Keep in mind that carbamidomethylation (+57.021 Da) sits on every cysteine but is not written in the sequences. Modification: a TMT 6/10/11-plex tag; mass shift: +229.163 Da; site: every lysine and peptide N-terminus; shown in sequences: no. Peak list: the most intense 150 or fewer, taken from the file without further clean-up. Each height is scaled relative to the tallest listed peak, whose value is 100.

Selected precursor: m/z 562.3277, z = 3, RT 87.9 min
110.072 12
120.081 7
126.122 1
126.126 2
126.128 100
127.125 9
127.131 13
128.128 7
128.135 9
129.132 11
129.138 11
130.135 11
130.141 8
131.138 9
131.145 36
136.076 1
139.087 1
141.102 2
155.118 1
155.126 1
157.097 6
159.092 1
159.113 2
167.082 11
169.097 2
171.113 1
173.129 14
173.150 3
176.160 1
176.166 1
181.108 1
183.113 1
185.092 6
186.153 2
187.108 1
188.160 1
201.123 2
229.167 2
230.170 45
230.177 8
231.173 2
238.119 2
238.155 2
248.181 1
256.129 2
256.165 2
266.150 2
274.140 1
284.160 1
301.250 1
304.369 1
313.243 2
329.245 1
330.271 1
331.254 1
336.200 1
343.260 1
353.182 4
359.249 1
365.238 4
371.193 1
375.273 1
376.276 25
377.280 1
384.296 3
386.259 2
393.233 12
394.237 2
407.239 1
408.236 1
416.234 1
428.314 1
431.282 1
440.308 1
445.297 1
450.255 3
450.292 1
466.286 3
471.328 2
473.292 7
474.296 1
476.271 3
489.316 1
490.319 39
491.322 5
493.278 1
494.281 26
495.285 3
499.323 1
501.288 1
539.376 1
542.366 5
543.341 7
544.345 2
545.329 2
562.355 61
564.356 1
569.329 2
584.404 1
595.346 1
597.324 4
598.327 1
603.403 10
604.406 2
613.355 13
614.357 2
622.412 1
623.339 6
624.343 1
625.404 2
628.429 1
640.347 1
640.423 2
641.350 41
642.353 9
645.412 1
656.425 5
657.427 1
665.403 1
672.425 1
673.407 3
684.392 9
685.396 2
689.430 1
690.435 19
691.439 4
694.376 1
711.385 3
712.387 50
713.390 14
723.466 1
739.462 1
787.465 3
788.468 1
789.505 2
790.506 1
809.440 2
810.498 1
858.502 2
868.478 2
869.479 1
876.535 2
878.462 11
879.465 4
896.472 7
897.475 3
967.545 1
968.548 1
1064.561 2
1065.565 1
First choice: YTFAPSVSLNK 99%
Modifications: only the fixed ones
Error: +0.7 ppm
Share of listed intensity explained: 79%
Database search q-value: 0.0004
Observed mass: 1683.961 Da
Order taken from the database: none
Ions assigned:
mz,ion
126.128,tag reporter
712.387,b4
230.170,whole tag
641.350,b3
490.319,y2
131.145,tag reporter
494.281,b2
376.276,y1
690.435,y4
713.390,b4 M+1
173.129,SL-CO internal
127.131,tag reporter
613.355,a3
393.233,b1
878.462,b6-H2O
130.135,tag reporter
129.138,tag reporter
167.082,PS-H2O internal
129.132,tag reporter
603.403,y3
684.392,a4
128.135,tag reporter
127.125,tag reporter
131.138,tag reporter
642.353,b3 M+1
130.141,tag reporter
120.081,imm. F
128.128,tag reporter
896.472,b6
473.292,y2-NH3
185.092,PS internal
623.339,b3-H2O
157.097,PS-CO internal
491.322,y2 M+1
879.465,b6-H2O M+1
691.439,y4 M+1
365.238,a1
476.271,b2-H2O
466.286,a2
495.285,b2 M+1
673.407,y4-NH3
897.475,b6 M+1
614.357,a3 M+1
685.396,a4 M+1
868.478,a6
1064.561,b8-H2O
169.097,AP internal
266.150,PSV-H2O internal
231.173,whole tag M+1
876.535,y6
126.126,tag reporter
604.406,y3 M+1
159.113,SV-CO internal
141.102,AP-CO internal
394.237,b1 M+1
238.119,APS-H2O internal
789.505,y5
809.440,b5
201.123,SL internal
256.129,APS internal
377.280,y1 M+1
474.296,y2-NH3 M+1
187.108,SV internal
371.193,PSVS internal
672.425,y4-H2O
136.076,imm. Y
624.343,b3-H2O M+1
1065.565,b8-H2O M+1
126.122,tag reporter
869.479,a6 M+1
183.113,SL-H2O internal
694.376,b4-H2O
790.506,y5 M+1
274.140,SVS internal
284.160,PSV internal
359.249,y1-NH3

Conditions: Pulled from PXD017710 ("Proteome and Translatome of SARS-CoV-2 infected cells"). The material is from Homo sapiens. Recorded for this sample: run type: fraction series; material: cells; fraction: 7. Peptides were generated by digestion with trypsin. Acquisition: HCD on Q Exactive HF.